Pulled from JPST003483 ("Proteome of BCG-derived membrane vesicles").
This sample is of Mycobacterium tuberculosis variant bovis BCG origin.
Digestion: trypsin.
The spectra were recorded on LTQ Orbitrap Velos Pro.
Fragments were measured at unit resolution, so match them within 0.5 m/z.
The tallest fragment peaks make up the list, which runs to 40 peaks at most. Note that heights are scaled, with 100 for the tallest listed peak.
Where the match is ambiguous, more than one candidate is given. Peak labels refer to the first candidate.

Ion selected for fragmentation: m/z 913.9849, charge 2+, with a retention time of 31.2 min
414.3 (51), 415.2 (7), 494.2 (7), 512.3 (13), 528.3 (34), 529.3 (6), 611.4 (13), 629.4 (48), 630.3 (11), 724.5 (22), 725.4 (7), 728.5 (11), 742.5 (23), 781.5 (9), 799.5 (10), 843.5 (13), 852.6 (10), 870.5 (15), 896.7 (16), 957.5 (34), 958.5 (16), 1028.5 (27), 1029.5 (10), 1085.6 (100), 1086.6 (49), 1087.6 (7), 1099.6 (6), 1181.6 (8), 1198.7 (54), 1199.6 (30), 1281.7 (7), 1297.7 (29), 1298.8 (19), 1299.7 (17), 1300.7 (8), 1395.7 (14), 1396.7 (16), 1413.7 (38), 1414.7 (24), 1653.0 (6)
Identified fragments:
m/z 414.3: y4
m/z 528.3: y5
m/z 728.5: y7
m/z 843.5: y8
m/z 957.5: y9
m/z 1028.5: y10
m/z 1085.6: y11
m/z 1198.7: y12
m/z 1297.7: y13
m/z 742.5: b7
m/z 799.5: b8
m/z 870.5: b9
m/z 1099.6: b11
m/z 1299.7: b13
m/z 1413.7: b14
m/z 1653.0: b17
m/z 512.3: b5-H2O
m/z 724.5: b7-H2O
m/z 781.5: b8-H2O
m/z 852.6: b9-H2O
m/z 1281.7: b13-H2O
m/z 1395.7: b14-H2O
m/z 1396.7: b14-NH3
m/z 611.4: b6-H2O or y6-H2O
m/z 629.4: y6 or b6
m/z 1181.6: b12-NH3 or y12-NH3
m/z 415.2: y4 isotope
m/z 529.3: y5 isotope
m/z 958.5: y9 isotope
m/z 1029.5: y10 isotope
m/z 1086.6: y11 isotope
m/z 1199.6: y12 isotope
m/z 1298.8: y13 isotope
m/z 1300.7: b13 isotope
m/z 1414.7: b14 isotope
Proposed peptide: TDVTIVIGANDVTNPAAR [almost certain]
Mods: none
Chemical formula: C77H131N23O28
Matched intensity: 94%
Cleavages seen: 10 of 17
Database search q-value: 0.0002
Residues the ladder does not order: T1-I5, V12-T13, P15-A17